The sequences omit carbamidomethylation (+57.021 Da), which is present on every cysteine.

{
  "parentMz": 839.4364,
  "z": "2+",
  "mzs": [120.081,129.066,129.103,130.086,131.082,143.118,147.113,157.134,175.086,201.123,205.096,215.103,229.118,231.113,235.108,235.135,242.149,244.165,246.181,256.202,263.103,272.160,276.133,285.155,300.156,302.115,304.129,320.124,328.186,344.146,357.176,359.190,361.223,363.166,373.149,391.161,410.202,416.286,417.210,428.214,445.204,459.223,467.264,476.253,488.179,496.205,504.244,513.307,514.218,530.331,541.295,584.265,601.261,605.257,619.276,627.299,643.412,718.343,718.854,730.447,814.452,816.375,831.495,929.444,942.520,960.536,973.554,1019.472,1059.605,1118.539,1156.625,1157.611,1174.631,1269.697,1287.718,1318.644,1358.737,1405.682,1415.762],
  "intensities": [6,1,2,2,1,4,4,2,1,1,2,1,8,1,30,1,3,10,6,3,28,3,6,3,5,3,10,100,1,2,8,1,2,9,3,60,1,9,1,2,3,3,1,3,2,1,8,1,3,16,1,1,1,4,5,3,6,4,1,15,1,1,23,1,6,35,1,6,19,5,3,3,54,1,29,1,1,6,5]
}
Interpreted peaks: y1 +K = 147.113, y2 +V = 246.181, y4 +GL = 416.286, y5 +N = 530.331, y6 +I = 643.412, y7 +S = 730.447, y8 +T = 831.495, y9 +E = 960.536, y10 +V = 1059.605, y11 +D = 1174.631, y12 +I = 1287.718, y14 +GA = 1415.762, b2 +DF = 263.103, b3 +G = 320.124, b4 +A = 391.161, b5 +I = 504.244, b6 +D = 619.276, b7 +V = 718.343, y1-H2O = 129.103, y1-NH3 = 130.086, y5-NH3 = 513.307, y9-H2O = 942.520, y11-H2O = 1156.625, y11-NH3 = 1157.611, y12-H2O = 1269.697, b3-H2O = 302.115, b4-H2O = 373.149, b6-H2O = 601.261, a2 = 235.108, a4 = 363.166, a5 = 476.253, int(GA) = 129.066, int(SI) = 201.123, int(FG) = 205.096, int(DV) = 215.103, int(ID) = 229.118, int(GAI) = 242.149, int(FGA) = 276.133, int(ING) = 285.155, int(AID) = 300.156, int(IDV) = 328.186, int(DVE) = 344.146, int(GAID) = 357.176, Imm-F = 120.081
ID: DFGAIDVETSINGLVK [99%]
PTMs: none
Formula: C74H120N18O26
Precursor mass error: -2.3 ppm
Intensity explained: 85%
Bond coverage: 13 of 15
Measured neutral mass: 1676.858 Da

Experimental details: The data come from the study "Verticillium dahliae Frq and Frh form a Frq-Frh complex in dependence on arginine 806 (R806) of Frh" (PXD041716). Organism(s): Verticillium dahliae JR2. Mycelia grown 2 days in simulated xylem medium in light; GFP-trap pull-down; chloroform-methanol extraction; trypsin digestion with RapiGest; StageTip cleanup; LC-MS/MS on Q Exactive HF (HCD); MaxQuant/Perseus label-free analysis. The sample: strain: JR2; material: mycelium; medium: simulated xylem medium; time: 2 days; extract: GFP pull-down eluate. Proteolytic enzyme: trypsin. Acquisition was done on Q Exactive HF. Processing: isotope clusters collapsed and converted to charge 1; other peaks left as measured.